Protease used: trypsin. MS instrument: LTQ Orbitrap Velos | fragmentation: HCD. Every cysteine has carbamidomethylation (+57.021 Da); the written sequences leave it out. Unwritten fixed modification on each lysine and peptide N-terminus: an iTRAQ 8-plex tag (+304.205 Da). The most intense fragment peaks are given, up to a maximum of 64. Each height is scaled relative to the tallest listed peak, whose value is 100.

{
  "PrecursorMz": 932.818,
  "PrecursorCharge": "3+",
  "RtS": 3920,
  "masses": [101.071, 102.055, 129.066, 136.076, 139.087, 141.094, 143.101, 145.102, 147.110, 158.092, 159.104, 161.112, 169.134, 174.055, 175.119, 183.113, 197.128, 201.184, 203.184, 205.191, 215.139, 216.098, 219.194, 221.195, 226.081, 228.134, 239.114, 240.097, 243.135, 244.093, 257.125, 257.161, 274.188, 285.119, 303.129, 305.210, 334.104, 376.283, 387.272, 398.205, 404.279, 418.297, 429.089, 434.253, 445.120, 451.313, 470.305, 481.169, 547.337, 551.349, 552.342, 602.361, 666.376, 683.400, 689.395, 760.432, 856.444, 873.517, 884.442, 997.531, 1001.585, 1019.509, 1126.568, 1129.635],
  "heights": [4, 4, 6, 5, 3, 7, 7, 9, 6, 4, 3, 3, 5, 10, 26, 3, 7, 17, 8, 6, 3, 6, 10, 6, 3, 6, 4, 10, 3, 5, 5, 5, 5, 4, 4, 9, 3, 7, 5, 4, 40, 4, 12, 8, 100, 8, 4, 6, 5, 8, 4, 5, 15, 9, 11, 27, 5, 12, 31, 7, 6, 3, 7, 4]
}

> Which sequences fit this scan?
VFDW[Dioxidation]IEANLNEQQIASNTLVR (90%)

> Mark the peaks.
ion	m/z
y1	175.119
y2	274.188
y3	387.272
y5	602.361
y6	689.395
y7	760.432
y8	873.517
y9	1001.585
y10	1129.635
b1	404.279
b2	551.349
b3	666.376
b4	884.442
b5	997.531
b6	1126.568
y1-NH3	158.092
y2-NH3	257.161
y4-H2O	470.305
a1	376.283
a4	856.444
internal SNT-H2O	285.119
internal SNT	303.129
internal FDW[Dioxidation]	481.169
immonium Q	101.071
immonium E	102.055
whole tag	305.210

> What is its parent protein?
Eukaryotic translation initiation factor 4 gamma 1 (Eif4g1, D3ZU13, Rattus norvegicus), residues 1459 to 1479; number of other genes with the same peptide: 2.

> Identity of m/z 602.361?
The ion observed at m/z 602.361 is y5. It represents the last 5 residues (NTLVR), charge 1+.

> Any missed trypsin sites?
No missed cleavages.

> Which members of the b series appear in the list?
b1, b2, b3, b4, b5 and b6.